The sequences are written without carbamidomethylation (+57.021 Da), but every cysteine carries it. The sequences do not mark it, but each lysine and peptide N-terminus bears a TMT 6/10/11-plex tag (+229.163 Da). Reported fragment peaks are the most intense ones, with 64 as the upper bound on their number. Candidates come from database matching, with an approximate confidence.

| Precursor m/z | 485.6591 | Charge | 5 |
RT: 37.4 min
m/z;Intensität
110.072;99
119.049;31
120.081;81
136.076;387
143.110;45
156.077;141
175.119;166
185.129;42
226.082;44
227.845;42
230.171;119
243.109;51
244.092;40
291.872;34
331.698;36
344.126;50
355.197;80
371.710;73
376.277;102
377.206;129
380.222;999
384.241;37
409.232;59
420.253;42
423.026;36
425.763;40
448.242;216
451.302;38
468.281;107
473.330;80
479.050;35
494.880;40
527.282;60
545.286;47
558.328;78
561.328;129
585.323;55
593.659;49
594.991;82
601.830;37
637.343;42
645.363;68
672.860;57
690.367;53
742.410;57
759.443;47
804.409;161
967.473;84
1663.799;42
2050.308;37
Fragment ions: 175.119 is y_1, 409.232 is y_3, 331.698 is y_5++, 759.443 is y_6, 380.222 is y_6++, 545.286 is y_9++, 601.830 is y_10++, 637.343 is y_11++, 672.860 is y_12++, 377.206 is b_1, 448.242 is b_2, 561.328 is b_3, 690.367 is b_4, 804.409 is b_5, 967.473 is b_6, 645.363 is y_5-NH3, 742.410 is y_6-NH3, 371.710 is y_6-NH3++, 420.253 is a_2, 185.129 is AL internal, 226.082 is EN-H2O internal, 244.092 is EN internal, 585.323 is PPRPH internal, 110.072 is H immonium, 136.076 is Y immonium, 230.171 is whole tag
Best hit: M[+15.9949]ALENYLAALQSDPPRPHR, 0.99
PTMs: oxidation on M1
Matched intensity: 70%
Cleavages seen: 14 of 18
Source protein: Amyloid beta precursor like protein 2 (APLP2, Q06481)
Taxon: Homo sapiens
Precursor neutral mass: 2423.259 Da

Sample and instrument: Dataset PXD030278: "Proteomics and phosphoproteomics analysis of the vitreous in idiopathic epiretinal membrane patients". The sample analysed here came from Homo sapiens. Sample conditions: material: vitreous humor. Digest: trypsin. Acquired on Orbitrap Exploris 480 with HCD.